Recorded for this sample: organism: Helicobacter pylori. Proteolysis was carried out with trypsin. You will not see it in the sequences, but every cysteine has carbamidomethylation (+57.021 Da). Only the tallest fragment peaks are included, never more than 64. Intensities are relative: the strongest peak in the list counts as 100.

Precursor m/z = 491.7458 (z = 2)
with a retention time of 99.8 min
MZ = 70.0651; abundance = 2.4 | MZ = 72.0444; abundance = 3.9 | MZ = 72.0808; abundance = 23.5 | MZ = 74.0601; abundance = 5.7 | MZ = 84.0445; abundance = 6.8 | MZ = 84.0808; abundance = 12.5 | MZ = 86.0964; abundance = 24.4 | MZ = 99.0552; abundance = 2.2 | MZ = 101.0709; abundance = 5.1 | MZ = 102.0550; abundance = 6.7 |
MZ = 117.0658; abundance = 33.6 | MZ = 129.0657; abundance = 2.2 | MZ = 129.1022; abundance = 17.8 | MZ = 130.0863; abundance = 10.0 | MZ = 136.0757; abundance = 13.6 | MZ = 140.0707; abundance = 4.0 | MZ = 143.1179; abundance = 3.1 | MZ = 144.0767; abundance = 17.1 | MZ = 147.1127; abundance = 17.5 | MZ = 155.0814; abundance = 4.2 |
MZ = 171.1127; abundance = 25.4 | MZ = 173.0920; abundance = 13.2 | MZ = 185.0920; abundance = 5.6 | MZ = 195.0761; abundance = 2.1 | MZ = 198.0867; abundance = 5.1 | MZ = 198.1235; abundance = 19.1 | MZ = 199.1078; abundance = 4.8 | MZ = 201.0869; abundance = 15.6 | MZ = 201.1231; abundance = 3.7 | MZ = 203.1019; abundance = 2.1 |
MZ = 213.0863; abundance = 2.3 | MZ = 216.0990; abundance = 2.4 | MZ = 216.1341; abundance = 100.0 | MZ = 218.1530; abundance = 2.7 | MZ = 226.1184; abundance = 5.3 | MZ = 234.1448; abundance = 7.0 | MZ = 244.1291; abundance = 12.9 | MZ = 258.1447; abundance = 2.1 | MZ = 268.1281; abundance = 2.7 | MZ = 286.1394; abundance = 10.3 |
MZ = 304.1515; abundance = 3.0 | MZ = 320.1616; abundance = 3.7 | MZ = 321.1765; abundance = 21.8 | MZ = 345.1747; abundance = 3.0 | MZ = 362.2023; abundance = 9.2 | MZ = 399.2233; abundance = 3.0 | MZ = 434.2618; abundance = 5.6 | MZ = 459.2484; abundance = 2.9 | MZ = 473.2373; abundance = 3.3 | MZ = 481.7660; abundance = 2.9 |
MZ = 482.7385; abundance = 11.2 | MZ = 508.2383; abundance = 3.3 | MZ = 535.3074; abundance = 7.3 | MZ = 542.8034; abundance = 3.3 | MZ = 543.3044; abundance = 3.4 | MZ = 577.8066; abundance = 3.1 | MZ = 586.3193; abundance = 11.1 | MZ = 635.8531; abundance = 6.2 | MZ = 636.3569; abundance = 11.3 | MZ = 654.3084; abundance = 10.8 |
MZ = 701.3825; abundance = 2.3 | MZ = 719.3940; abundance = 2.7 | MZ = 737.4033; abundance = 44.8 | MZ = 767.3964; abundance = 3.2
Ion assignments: y1 +K (147.11), y2 +A (218.15), y4 +GS (362.20), y6 +YE (654.31), y7 +I (767.40), b2 +QS (216.10), y1-H2O (129.10), y1-NH3 (130.09), y2-NH3 (201.12), y4-NH3 (345.17), y4-NH3(2+) (173.09), y5-H2O (473.24), b2-H2O (198.09), a1 (101.07), p-H2O(2+) (482.74), Imm-E-H2O (84.04), Imm-K-NH3 (84.08), Imm-L/I (86.10), Imm-E (102.06), Imm-Y (136.08)
Likeliest peptide: QSIYEGSAK (confidence 98%)
PTMs: none
Precursor error: +0.3 ppm
Matched intensity: 28%
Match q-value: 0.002
From protein: Outer membrane protein assembly factor BamA (bamA, O25369)
Position in protein: 223-231
Observed mass: 981.477 Da